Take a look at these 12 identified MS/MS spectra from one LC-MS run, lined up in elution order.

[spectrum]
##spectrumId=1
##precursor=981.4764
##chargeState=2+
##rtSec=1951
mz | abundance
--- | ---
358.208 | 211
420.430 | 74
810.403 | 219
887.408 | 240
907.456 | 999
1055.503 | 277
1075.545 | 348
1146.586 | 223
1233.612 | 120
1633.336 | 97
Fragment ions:
  358.21 y3 +PNK
  810.40 y7
  907.46 y8 +P
  1075.55 y10 +PA
  1146.59 y11 +A
  1233.61 y12 +S
  887.41 b8
  1055.50 b10 +PA
Candidate: KEENEVSAPAPPPEEPNK (prob. 0.90)
Explained intensity: 94%; Cleavages seen: 6 of 17; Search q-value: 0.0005

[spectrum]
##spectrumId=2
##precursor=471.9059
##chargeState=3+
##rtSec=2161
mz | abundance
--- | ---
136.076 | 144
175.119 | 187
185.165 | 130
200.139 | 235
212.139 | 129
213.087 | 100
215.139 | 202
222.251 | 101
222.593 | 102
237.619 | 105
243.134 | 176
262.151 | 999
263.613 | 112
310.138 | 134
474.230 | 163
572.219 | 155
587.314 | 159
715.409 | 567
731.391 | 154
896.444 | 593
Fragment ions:
  175.12 y1 +R
  262.15 y2 +S
  474.23 y4 +PD
  237.62 y4^2
  587.31 y5 +I
  896.44 y8 +PPD
  243.13 b2 +LE
  215.14 a2
  213.09 internal PD
  310.14 internal PPD
Candidate: LEM[+15.9949]KPPDIPDSR (prob. 0.99)
Explained intensity: 61%; Cleavages seen: 6 of 11; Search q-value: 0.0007

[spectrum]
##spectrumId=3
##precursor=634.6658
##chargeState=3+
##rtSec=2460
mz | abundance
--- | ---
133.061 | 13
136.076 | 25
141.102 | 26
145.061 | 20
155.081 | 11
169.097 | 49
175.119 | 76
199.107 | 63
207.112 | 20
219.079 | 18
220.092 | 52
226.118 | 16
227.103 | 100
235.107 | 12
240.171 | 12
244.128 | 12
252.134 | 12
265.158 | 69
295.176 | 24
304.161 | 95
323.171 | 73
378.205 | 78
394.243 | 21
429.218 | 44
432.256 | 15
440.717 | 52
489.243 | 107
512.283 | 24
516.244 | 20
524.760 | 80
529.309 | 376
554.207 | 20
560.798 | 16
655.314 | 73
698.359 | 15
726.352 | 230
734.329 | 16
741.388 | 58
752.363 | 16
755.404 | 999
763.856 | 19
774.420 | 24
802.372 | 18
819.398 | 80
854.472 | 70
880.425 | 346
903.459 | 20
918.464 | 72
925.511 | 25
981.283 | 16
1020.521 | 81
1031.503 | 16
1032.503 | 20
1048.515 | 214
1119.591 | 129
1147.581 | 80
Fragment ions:
  175.12 y1 +R
  432.26 y4 +ASV
  529.31 y5 +P
  265.16 y5^2
  755.40 y7 +PE
  378.21 y7^2
  854.47 y8 +V
  925.51 y9 +A
  429.22 b4
  655.31 b6 +PE
  726.35 b7 +A
  880.43 b9 +PG
  440.72 b9^2
  489.24 b10^2 +P
  1048.52 b11 +A
  524.76 b11^2
  1147.58 b12 +V
  512.28 y5-17
  516.24 b11-17^2
  698.36 a7
  1020.52 a11
  1119.59 a12
  141.10 internal AP-28
  155.08 internal PG
  169.10 internal AP
  199.11 internal PE-28
  226.12 internal APG
  227.10 internal PE
  252.13 internal PGP
  323.17 internal APGP
Candidate: NSARPEAPGPAVPEPASVR (prob. 0.99)
Explained intensity: 83%; Cleavages seen: 10 of 18; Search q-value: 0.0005

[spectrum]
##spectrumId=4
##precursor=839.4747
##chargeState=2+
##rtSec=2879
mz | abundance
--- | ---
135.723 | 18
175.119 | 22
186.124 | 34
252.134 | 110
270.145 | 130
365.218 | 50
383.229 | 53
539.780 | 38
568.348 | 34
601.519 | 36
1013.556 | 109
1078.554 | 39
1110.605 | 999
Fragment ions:
  175.12 y1 +R
  1013.56 y9
  1110.61 y10 +P
  186.12 b2 +GK
  568.35 b6
  252.13 internal PAT-18
  270.15 internal PAT
  383.23 internal PATL
Candidate: GKPATLPPPAQVQAFR (prob. 0.90)
Explained intensity: 89%; Cleavages seen: 4 of 15; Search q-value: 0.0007

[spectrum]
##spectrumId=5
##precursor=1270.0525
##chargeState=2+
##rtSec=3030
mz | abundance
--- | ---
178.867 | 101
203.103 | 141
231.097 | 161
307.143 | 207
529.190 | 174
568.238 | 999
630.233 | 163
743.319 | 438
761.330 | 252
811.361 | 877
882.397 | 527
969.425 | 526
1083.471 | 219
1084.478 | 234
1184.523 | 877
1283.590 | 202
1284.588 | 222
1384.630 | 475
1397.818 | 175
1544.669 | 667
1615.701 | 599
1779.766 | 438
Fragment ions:
  307.14 y2 +C[+57.0215]K
  568.24 y5 +SSS
  811.36 y8 +GSV
  882.40 y9 +A
  969.43 y10 +S
  1083.47 y11 +N
  1184.52 y12 +T
  1283.59 y13 +V
  1384.63 y14 +T
  1544.67 y15 +C[+57.0215]
  1615.70 y16 +A
  231.10 b2 +TE
  761.33 b8
  630.23 b7-18
  743.32 b8-18
  203.10 a2
  1084.48 y11+i
  1284.59 y13+i
Candidate: TETSDGGLYAC[+57.0215]TVTNSAGSVSSSC[+57.0215]K (prob. 0.99)
Explained intensity: 90%; Cleavages seen: 13 of 24; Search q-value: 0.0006

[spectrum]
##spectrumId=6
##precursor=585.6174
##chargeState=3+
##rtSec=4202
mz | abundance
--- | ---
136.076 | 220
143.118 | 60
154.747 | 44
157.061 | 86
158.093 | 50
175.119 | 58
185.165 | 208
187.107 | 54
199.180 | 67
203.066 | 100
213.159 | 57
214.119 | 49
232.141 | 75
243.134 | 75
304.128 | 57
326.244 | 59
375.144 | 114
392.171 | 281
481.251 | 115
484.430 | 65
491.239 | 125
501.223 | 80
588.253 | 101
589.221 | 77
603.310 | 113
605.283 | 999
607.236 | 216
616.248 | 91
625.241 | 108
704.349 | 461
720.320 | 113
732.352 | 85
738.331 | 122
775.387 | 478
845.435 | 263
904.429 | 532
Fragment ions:
  175.12 y1 +R
  232.14 y2 +G
  392.17 y3 +C[+57.0215]
  491.24 y4 +V
  605.28 y5 +N
  704.35 y6 +V
  775.39 y7 +A
  904.43 y8 +E
  203.07 b2 +SD
  625.24 b6
  738.33 b7 +I
  158.09 y1-17
  375.14 y3-17
  588.25 y5-17
  607.24 b6-18
  720.32 b7-18
  214.12 internal VN
  243.13 internal IE
  136.08 Y immonium
Candidate: SDTGTYIIEAVNVC[+57.0215]GR (prob. 0.99)
Explained intensity: 73%; Cleavages seen: 11 of 15; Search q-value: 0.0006

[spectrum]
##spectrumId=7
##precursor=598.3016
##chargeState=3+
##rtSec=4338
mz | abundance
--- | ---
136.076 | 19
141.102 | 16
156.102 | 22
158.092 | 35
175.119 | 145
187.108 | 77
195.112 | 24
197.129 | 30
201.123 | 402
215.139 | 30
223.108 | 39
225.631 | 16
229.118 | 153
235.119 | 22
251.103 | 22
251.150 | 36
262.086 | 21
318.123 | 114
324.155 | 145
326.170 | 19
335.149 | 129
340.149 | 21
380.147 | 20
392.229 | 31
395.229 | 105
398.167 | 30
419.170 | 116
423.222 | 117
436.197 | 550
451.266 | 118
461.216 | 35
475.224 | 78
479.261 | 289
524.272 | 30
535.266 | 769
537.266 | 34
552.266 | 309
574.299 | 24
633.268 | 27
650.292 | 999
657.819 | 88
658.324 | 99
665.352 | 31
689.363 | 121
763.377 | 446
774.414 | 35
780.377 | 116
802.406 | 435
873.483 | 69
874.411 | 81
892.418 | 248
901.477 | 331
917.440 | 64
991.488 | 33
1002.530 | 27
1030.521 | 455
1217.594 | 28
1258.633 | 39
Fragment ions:
  175.12 y1 +R
  335.15 y2 +C[+57.0215]
  436.20 y3 +T
  535.27 y4 +V
  650.29 y5 +D
  763.38 y6 +L
  892.42 y7 +E
  991.49 y8 +V
  1217.59 y10 +PE
  657.82 y11^2 +P
  229.12 b2 +DI
  479.26 b4 +LH
  802.41 b7 +PPE
  901.48 b8 +V
  1030.52 b9 +E
  1258.63 b11 +LD
  158.09 y1-17
  318.12 y2-17
  419.17 y3-17
  633.27 y5-17
  874.41 y7-18
  201.12 a2
  451.27 a4
  774.41 a7
  873.48 a8
  1002.53 a9
  195.11 internal PP
  235.12 internal HP
  251.15 internal LH
  262.09 internal TC[+57.0215]
  324.16 internal PPE
  326.17 internal PEV
  423.22 internal PPEV
  461.22 internal HPPE
  552.27 internal PPEVE
  665.35 internal PPEVEL
  658.32 y11^2+i
Candidate: DILHPPEVELDVTC[+57.0215]R (prob. 0.99)
Explained intensity: 88%; Cleavages seen: 11 of 14; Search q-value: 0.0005

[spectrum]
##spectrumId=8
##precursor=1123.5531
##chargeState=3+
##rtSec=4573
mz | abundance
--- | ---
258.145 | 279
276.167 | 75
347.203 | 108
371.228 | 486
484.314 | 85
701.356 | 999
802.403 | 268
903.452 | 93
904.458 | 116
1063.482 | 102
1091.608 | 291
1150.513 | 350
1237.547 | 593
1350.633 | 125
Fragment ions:
  276.17 y2 +TR
  347.20 y3 +A
  701.36 y6 +PQE
  802.40 y7 +T
  903.45 y8 +T
  1063.48 y9 +C[+57.0215]
  1150.51 y10 +S
  1237.55 y11 +S
  1350.63 y12 +L
  258.15 b3 +SAV
  371.23 b4 +L
  484.31 b5 +I
Candidate: SAVLISSKPGC[+57.0215]FVAGADINMLSSC[+57.0215]TTPQEATR (prob. 0.90)
Explained intensity: 90%; Cleavages seen: 12 of 31; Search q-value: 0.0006

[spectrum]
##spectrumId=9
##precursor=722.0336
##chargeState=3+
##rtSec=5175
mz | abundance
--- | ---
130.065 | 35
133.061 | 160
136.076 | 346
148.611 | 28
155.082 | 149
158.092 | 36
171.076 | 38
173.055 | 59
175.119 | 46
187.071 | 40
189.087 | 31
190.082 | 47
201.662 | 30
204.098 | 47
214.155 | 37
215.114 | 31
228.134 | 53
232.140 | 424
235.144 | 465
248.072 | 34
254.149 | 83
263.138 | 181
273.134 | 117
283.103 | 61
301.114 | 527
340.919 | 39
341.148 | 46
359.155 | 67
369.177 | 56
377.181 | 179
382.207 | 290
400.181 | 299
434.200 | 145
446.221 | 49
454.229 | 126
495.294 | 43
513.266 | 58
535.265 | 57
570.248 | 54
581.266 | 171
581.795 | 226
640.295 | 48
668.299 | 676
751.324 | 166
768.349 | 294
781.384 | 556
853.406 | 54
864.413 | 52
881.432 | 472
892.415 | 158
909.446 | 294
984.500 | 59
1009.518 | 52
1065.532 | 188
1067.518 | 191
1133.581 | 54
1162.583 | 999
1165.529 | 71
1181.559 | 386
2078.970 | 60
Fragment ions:
  175.12 y1 +R
  232.14 y2 +G
  434.20 y4 +SD
  581.27 y5 +F
  668.30 y6 +S
  781.38 y7 +I
  909.45 y8 +Q
  1065.53 y10 +GV
  1162.58 y11 +P
  581.80 y11^2
  173.06 b2 +DG
  301.11 b3 +Q
  400.18 b4 +V
  513.27 b5 +I
  158.09 y1-17
  215.11 y2-17
  892.42 y8-17
  446.22 y8-18^2
  283.10 b3-18
  984.50 b10-18
  155.08 internal PG
  171.08 internal ST-18
  189.09 internal ST
  228.13 internal QV
  254.15 internal PGV
  382.21 internal PGVQ
  495.29 internal PGVQI
Candidate: DGQVISTSTLPGVQISFSDGR (prob. 0.99)
Explained intensity: 58%; Cleavages seen: 13 of 20; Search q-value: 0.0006

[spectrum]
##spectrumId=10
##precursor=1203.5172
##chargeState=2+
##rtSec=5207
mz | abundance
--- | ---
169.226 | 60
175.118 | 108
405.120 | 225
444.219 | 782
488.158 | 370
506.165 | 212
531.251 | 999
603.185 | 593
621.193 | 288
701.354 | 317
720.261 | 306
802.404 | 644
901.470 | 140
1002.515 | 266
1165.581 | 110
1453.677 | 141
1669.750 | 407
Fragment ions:
  175.12 y1 +R
  444.22 y4 +PGD
  531.25 y5 +S
  701.35 y7 +GL
  802.40 y8 +T
  901.47 y9 +V
  1002.52 y10 +T
  1165.58 y11 +Y
  1453.68 y13 +C[+57.0215]Q
  1669.75 y15 +SE
  405.12 b3-17
  506.17 b4-17
  621.19 b5-17
  720.26 b6-17
Candidate: C[+57.0215]NFTDVSEC[+57.0215]QYTVTGLSPGDR (prob. 0.99)
Explained intensity: 83%; Cleavages seen: 10 of 20; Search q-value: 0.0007

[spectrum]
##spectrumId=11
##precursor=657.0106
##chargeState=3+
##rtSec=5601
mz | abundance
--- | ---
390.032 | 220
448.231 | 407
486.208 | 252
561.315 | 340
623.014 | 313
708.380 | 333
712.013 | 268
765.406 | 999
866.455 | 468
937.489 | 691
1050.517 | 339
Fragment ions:
  448.23 y3 +WSR
  561.32 y4 +I
  708.38 y5 +F
  765.41 y6 +G
  866.46 y7 +T
  937.49 y8 +A
  1050.52 y9-18
Candidate: LSTAQSTVLMATGFIWSR (prob. 0.90)
Explained intensity: 77%; Cleavages seen: 6 of 17; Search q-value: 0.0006

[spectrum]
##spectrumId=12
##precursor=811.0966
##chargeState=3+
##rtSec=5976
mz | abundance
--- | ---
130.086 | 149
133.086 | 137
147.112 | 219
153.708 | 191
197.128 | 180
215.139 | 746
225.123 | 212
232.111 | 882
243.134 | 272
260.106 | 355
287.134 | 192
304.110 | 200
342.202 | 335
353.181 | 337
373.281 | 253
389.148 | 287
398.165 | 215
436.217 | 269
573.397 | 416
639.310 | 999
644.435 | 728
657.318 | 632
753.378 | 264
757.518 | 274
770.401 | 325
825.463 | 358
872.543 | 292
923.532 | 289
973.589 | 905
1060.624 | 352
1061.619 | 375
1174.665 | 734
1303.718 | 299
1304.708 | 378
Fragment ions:
  147.11 y1 +K
  373.28 y3 +LI
  573.40 y5 +SI
  644.44 y6 +A
  757.52 y7 +L
  872.54 y8 +D
  973.59 y9 +T
  1060.62 y10 +S
  1174.67 y11 +N
  1303.72 y12 +E
  243.13 b2 +EL
  657.32 b6
  770.40 b7 +L
  130.09 y1-17
  225.12 b2-18
  353.18 b3-18
  639.31 b6-18
  753.38 b7-17
  215.14 a2
  232.11 internal VC[+57.0215]-28
  260.11 internal VC[+57.0215]
  287.13 internal TNA
  389.15 internal C[+57.0215]VE
  1061.62 y10+i
Candidate: ELQTNALVC[+57.0215]VENSTDLASILIK (prob. 0.99)
Explained intensity: 80%; Cleavages seen: 13 of 21; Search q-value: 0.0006

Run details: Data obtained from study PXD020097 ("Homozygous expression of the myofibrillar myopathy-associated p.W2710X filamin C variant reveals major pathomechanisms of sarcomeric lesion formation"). The material is from Mus musculus. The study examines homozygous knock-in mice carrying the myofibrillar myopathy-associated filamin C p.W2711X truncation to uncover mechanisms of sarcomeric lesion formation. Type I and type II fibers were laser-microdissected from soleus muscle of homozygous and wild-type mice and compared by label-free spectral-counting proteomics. Recorded for this sample: material: soleus muscle fiber sarcoplasm, laser-microdissected; extract: tryptic digest. Cleavage enzyme: trypsin. These spectra were measured on Q Exactive.